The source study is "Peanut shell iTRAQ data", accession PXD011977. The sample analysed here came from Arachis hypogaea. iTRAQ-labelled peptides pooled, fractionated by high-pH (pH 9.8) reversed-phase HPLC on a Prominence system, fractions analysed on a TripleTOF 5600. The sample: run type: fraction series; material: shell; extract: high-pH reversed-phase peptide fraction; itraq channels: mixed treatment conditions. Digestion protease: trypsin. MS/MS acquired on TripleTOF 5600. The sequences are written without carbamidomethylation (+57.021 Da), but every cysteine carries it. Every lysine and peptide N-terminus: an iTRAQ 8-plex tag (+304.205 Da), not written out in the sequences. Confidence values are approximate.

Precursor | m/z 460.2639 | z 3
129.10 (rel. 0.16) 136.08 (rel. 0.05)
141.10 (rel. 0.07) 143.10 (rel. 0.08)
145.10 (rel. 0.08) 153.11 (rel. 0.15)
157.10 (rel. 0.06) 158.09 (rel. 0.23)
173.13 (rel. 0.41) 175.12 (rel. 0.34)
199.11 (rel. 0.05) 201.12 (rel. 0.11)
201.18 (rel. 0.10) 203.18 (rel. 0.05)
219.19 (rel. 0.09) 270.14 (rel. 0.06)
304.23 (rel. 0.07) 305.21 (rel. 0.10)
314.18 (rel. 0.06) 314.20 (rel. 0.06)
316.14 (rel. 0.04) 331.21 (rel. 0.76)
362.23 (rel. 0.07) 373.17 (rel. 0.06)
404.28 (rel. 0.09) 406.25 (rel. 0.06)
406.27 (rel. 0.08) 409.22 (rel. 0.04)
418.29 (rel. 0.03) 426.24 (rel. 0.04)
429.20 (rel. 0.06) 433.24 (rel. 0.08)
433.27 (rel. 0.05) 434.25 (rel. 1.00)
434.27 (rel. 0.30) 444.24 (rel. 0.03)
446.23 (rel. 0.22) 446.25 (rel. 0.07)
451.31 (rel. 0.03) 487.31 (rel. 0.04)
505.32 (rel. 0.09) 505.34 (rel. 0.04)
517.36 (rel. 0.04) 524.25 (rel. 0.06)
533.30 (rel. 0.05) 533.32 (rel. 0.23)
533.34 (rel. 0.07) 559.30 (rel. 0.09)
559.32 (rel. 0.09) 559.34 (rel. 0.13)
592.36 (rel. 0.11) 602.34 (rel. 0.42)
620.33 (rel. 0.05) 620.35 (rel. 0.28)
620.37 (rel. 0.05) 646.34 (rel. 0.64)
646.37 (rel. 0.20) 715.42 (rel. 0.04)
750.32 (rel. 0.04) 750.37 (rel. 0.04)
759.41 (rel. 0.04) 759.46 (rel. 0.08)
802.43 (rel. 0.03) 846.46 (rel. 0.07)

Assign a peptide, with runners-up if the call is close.
EVSISLDGVR
Est. probability: 0.99

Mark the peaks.
GV-CO internal at 129.10, GV internal at 157.10, y(1)-NH3 at 158.09, SI-CO internal at 173.13, y(1) at 175.12, SI internal at 201.12, cleaved tag at 305.21, y(3)-NH3 at 314.18, SLD internal at 316.14, y(3) at 331.21, SLDG internal at 373.17, a(1) at 406.27, y(4)-NH3 at 429.20, b(1) at 434.25, y(4) at 446.23, a(2) at 505.32, b(2) at 533.32, y(5) at 559.32, a(3) at 592.36, b(3)-H2O at 602.34, b(3) at 620.35, y(6) at 646.34, b(4)-H2O at 715.42, y(7) at 759.41, y(8) at 846.46

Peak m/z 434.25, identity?
For m/z 434.25, the assignment is b(1): the first residue (E), charge 1+.